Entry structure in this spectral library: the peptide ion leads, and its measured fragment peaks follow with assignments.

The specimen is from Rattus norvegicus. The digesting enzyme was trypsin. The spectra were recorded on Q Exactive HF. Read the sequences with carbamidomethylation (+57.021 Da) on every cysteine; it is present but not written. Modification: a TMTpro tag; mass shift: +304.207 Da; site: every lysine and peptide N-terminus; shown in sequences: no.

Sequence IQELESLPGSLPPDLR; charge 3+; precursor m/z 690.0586
	951.526 = 100 <y9>
	675.400 = 75 <b3>
	597.336 = 44 <y5>
	288.203 = 41 <y2>
	986.548 = 39 <b6-H2O>
	788.484 = 26 <b4>
	1004.559 = 24 <b6>
	546.357 = 19 <b2>
	854.473 = 16 <y8>
	917.527 = 16 <b5>
	418.299 = 15 <b1>
	120.081 = 13
	451.320 = 10
	242.114 = 9 <internal-PGS>
	1099.632 = 8 <b7-H2O>
	797.452 = 8 <y7>
	224.103 = 7 <internal-PGS-H2O>
	580.309 = 6 <y5-NH3>
	175.119 = 6 <y1>
	1081.517 = 6
	155.082 = 5 <internal-PG>
	652.365 = 5
	837.445 = 5 <y8-NH3>
	312.155 = 5
	327.202 = 5
	865.576 = 5
	110.071 = 5
	537.303 = 4
	710.420 = 4 <y6>
	199.071 = 4
	1301.819 = 4
	1061.696 = 4
	1117.644 = 4 <b7>
	674.397 = 4
	243.134 = 4 <internal-EL>
	323.225 = 4
	305.214 = 4 <intact tag>
	564.404 = 4
	933.516 = 4 <y9-H2O>
	337.187 = 3
	760.489 = 3 <a4>
	1151.644 = 3 <y11>
	355.198 = 3 <internal-SLPG>
	1372.856 = 3
	136.076 = 3
	500.283 = 3 <y4>
	647.406 = 3 <a3>
	310.140 = 3 <internal-PPD>
	230.170 = 3
	934.500 = 3 <y9-NH3>
	181.061 = 3
	766.408 = 3
	522.357 = 3
	390.304 = 3 <a1>
	204.087 = 2
	1089.648 = 2 <a7>
	309.192 = 2
	976.562 = 2 <a6>
	1601.959 = 2
	173.128 = 2
	664.331 = 2
	138.055 = 2
	1174.783 = 2
	985.545 = 2
Confidence: confident, 99%

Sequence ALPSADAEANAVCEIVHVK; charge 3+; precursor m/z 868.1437
	1315.682 = 100 <b11>
	687.447 = 91 <y3>
	489.336 = 66 <b2>
	451.320 = 57 <y1>
	2602.420 = 57 <parent>
	1059.564 = 50 <b8>
	550.388 = 50 <y2>
	859.484 = 49 <b6>
	930.522 = 43 <b7>
	786.516 = 42 <y4>
	1130.602 = 34 <b9>
	1188.673 = 34 <y7>
	376.251 = 29 <b1>
	2446.294 = 23
	1414.750 = 18 <b12>
	110.071 = 17 <imm. H>
	1244.644 = 16 <b10>
	2114.087 = 15 <y17>
	744.457 = 15 <b5>
	1287.744 = 15 <y8>
	2442.283 = 14
	899.600 = 13 <y5>
	371.156 = 12 <internal-PSAD>
	1028.642 = 11 <y6>
	673.421 = 11 <b4>
	1358.779 = 8 <y9>
	571.234 = 8 <internal-PSADAE>
	290.080 = 8 <internal-CE>
	1472.821 = 8 <y10>
	1543.860 = 7 <y11>
	2053.034 = 7 <b17>
	305.214 = 7 <intact tag>
	230.170 = 7
	237.134 = 7 <internal-VH>
	138.055 = 7
	2584.393 = 6
	1297.668 = 6 <b11-H2O>
	726.447 = 6 <b5-H2O>
	403.164 = 6 <internal-CEI>
	204.086 = 5
	738.360 = 5
	348.256 = 5 <a1>
	461.341 = 5 <a2>
	201.087 = 5 <internal-AE>
	186.087 = 5 <internal-AN>
	1743.937 = 4 <y13>
	642.272 = 4
	2152.102 = 4 <b18>
	209.140 = 4 <internal-VH-CO>
	827.353 = 4
	2096.066 = 4 <y17-H2O>
	2227.172 = 4 <y18>
	442.193 = 4 <internal-PSADA>
	1703.825 = 4 <b14>
	2425.264 = 4
	1919.137 = 4
	1041.554 = 4 <b8-H2O>
	389.149 = 3 <internal-VCE>
	733.406 = 3
	323.225 = 3
	502.233 = 3 <internal-VCEI>
	639.292 = 3
	316.114 = 3 <internal-DAE>
	756.315 = 3
Confidence: confident, 99%

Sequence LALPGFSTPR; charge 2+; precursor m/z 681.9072
	1207.686 = 100
	1363.808 = 61
	1203.672 = 57
	602.419 = 16 <b3>
	489.335 = 12 <b2>
	762.396 = 11
	1233.676 = 10
	946.517 = 10
	1190.663 = 9
	1159.648 = 9
	418.298 = 9 <b1>
	1163.659 = 8
	255.145 = 8 <y2-NH3>
	1186.650 = 8
	120.081 = 6 <imm. F>
	272.172 = 5 <y2>
	305.214 = 5 <intact tag>
	390.304 = 4 <a1>
	1134.646 = 4
	761.394 = 4 <y7>
	875.480 = 4
	1319.782 = 4
	110.071 = 4
	751.430 = 3
	1131.634 = 3
	745.370 = 3
	175.119 = 3 <y1>
	230.170 = 3
	451.319 = 3
	1059.602 = 3
	523.319 = 3
	757.497 = 2
	574.424 = 2 <a3>
	472.218 = 2
	155.081 = 2
	865.473 = 2
	371.171 = 2
	1345.798 = 2
	136.076 = 2
	454.209 = 2
	302.150 = 2
	636.403 = 2
	323.225 = 1
	744.368 = 1 <y7-NH3>
	115.086 = 1
	945.515 = 1 <y9>
	904.565 = 1
	756.494 = 1 <b5>
	718.371 = 1
	1091.637 = 1 <b8>
	233.180 = 1
	389.181 = 1
	936.514 = 1
	1146.643 = 1
	356.193 = 1 <y3-NH3>
	373.219 = 1 <y3>
	460.250 = 1 <y4>
	440.282 = 1
	274.155 = 1
	158.092 = 1 <y1-NH3>
	1143.631 = 1
	212.139 = 1
	232.177 = 1
Confidence: confident, 99%